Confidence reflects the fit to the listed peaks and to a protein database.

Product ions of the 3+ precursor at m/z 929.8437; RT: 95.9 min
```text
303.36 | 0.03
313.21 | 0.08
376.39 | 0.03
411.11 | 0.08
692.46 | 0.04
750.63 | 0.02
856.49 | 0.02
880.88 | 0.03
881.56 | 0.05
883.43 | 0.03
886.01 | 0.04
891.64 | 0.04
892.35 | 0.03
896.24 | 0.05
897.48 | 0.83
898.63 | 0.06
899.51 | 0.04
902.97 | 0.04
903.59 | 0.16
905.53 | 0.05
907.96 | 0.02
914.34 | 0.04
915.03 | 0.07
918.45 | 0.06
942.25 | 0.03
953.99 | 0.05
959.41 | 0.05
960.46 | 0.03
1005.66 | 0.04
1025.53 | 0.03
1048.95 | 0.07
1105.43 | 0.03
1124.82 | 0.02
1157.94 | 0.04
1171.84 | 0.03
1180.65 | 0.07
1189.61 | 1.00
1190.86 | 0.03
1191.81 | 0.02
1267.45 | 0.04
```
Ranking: {"[+229.1629]-T[+79.9663]PALSPQRPLTTQQPQSGTLK[+229.1629]": "80%", "[+229.1629]-TPALS[+79.9663]PQRPLTTQQPQSGTLK[+229.1629]": "5%"}
Localization is not certain.
Protein match: Synapsin-2 (Syn2, Q64332)
Species: Mus musculus
Observed mass: 2786.509 Da
Peak assignments for the leading candidate: y1 376.39, b1 411.11, b4 692.46, parent-98^3+ 897.48, b15-98^2+ 914.34, y7 959.41, y7 13C 960.46, b20-98^2+ 1157.94, y20^2+ 1189.61

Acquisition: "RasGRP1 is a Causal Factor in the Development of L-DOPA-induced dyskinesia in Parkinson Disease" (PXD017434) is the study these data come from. Biological source: Mus musculus. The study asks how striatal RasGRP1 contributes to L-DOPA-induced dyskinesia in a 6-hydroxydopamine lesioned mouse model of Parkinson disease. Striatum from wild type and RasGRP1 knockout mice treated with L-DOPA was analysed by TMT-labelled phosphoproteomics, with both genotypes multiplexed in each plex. Protein digestion was performed with trypsin. Tandem mass spectra were obtained on Orbitrap Fusion by means of CID fragmentation. Fragment m/z values are accurate only to about 0.5.